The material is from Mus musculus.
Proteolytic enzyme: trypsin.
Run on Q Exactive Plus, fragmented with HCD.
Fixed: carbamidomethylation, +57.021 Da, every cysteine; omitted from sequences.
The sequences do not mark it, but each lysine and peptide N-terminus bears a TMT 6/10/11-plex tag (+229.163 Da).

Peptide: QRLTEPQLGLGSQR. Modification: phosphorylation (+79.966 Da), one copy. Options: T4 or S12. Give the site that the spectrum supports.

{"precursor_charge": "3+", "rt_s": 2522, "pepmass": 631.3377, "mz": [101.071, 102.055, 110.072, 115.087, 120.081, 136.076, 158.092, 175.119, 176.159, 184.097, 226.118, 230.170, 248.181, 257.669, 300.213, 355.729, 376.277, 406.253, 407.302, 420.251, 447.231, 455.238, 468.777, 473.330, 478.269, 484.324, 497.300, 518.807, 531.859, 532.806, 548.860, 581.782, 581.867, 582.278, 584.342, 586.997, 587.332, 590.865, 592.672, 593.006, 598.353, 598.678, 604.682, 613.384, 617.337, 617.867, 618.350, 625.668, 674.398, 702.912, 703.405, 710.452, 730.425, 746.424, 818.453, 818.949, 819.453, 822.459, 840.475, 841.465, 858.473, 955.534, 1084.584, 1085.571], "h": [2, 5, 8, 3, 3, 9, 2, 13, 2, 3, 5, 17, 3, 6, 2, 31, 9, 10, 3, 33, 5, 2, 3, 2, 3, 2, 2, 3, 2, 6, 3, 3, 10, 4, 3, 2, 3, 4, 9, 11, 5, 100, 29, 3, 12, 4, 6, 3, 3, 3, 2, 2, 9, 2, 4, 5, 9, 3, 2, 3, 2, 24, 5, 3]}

T4 carries the modification: QRLT(ph)EPQLGLGSQR. y6 at 617.337, y7 at 730.425 and y9 at 955.534 can be matched with the modification on T4, but not with it on S12.

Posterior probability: 0.99
Peaks accounted for: prec-H3PO4+++ 598.678, b5-H3PO4++ 420.251, b4-H3PO4++ 355.729, y9 955.534, cleaved tag 230.170, y1 175.119, y6 617.337, y7 730.425, b7-H3PO4++ 532.806, b2++ 257.669, y4 447.231, internal-PQ 226.118, y10 1084.584, imm(E) 102.055, b9-H3PO4++ 617.867, b11-H3PO4++ 702.912, prec-NH3+++ 625.668, b10-H3PO4++ 674.398, b6-H3PO4++ 468.777, y9++ 478.269, b2-NH3 497.300, b12-H3PO4++ 746.424, y8-H2O 840.475, b4-H3PO4 710.452, y1-NH3 158.092, imm(Q) 101.071, y8 858.473